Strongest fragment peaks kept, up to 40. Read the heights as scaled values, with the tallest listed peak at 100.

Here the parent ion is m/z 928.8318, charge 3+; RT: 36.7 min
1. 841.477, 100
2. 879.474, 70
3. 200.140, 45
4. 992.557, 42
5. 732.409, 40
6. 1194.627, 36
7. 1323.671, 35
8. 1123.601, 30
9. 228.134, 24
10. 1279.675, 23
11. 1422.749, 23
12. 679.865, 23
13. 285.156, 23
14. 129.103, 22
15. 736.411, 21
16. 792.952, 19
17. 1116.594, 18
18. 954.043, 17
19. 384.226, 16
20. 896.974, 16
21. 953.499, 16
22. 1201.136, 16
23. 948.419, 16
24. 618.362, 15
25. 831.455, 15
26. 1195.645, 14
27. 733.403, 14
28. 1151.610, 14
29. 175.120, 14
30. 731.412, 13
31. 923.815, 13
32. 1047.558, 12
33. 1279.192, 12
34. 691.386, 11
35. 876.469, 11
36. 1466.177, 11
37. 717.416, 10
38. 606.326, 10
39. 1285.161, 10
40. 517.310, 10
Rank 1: NIGVVAHGGAGKTSLVEAMLFNTGAITR (90%)
Mods: none | Monoisotopic mass: 2783.4752 Da | Error: -0.6 ppm | Backbone bonds with an ion: 16 of 27 | From protein: Elongation factor G (SAMN02745219_00901, A0A1M6DGA6) | Residues the ladder does not order: N1-I2, A6-H7, G8-A10, G11-L15, G24-T27
Peaks accounted for:
| m/z | ion |
|---|---|
| 175.120 | y1 |
| 200.140 | a2 |
| 228.134 | b2 |
| 285.156 | b3 |
| 384.226 | b4 |
| 517.310 | y5 |
| 618.362 | y6 |
| 691.386 | b7 |
| 731.412 | b16++ |
| 732.409 | y7 |
| 831.455 | b18++ |
| 876.469 | b10 |
| 879.474 | y8 |
| 896.974 | b19++ |
| 953.499 | b20++ |
| 992.557 | y9 |
| 1047.558 | y21++ |
| 1123.601 | y10 |
| 1151.610 | y23++ |
| 1194.627 | y11 |
| 1201.136 | y24++ |
| 1279.192 | y26++ |
| 1323.671 | y12 |
| 1422.749 | y13 |

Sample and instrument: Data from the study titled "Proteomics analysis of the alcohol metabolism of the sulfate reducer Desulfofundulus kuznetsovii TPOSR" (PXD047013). The sample originates from Desulfofundulus sp. TPOSR. Protease: trypsin. Fragmentation: HCD; instrument: Orbitrap Exploris 480.